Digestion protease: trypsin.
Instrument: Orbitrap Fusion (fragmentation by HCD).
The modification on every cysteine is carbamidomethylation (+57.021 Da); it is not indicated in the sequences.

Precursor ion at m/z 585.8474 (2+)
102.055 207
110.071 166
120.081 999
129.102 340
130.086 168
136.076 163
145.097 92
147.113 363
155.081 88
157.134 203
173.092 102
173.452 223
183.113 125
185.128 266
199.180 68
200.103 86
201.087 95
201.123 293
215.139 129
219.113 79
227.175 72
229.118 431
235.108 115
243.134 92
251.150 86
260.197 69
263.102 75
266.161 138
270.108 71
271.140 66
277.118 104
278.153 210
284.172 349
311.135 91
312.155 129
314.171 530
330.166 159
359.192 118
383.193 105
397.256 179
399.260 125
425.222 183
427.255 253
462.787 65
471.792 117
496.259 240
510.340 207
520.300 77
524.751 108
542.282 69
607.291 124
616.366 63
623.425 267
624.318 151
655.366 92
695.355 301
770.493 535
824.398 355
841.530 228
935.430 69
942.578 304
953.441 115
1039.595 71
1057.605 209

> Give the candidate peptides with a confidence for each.
LDTAFLLLHK
Confidence: 99%

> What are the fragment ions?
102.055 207 unassigned
110.071 166 imm(H)
120.081 999 imm(F)
129.102 340 y1-H2O
130.086 168 y1-NH3
136.076 163 unassigned
145.097 92 internal-TA-CO
147.113 363 y1
155.081 88 internal-TA-H2O
157.134 203 unassigned
173.092 102 internal-TA
173.452 223 unassigned
183.113 125 unassigned
185.128 266 unassigned
199.180 68 internal-LL-CO
200.103 86 unassigned
201.087 95 unassigned
201.123 293 a2
215.139 129 unassigned
219.113 79 internal-AF
227.175 72 internal-LL
229.118 431 b2
235.108 115 unassigned
243.134 92 unassigned
251.150 86 internal-LH
260.197 69 unassigned
263.102 75 unassigned
266.161 138 y2-H2O
270.108 71 unassigned
271.140 66 unassigned
277.118 104 unassigned
278.153 210 unassigned
284.172 349 y2
311.135 91 unassigned
312.155 129 b3-H2O
314.171 530 unassigned
330.166 159 b3
359.192 118 unassigned
383.193 105 b4-H2O
397.256 179 y3
399.260 125 unassigned
425.222 183 unassigned
427.255 253 unassigned
462.787 65 y8-H2O^2
471.792 117 y8^2
496.259 240 unassigned
510.340 207 y4
520.300 77 y9-H2O^2
524.751 108 unassigned
542.282 69 unassigned
607.291 124 unassigned
616.366 63 unassigned
623.425 267 y5
624.318 151 unassigned
655.366 92 unassigned
695.355 301 unassigned
770.493 535 y6
824.398 355 unassigned
841.530 228 y7
935.430 69 unassigned
942.578 304 y8
953.441 115 unassigned
1039.595 71 y9-H2O
1057.605 209 y9

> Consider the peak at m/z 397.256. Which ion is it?
At m/z 397.256: y3, corresponding to the last 3 residues (LHK), charge 1+.

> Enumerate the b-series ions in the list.
b2 and b3.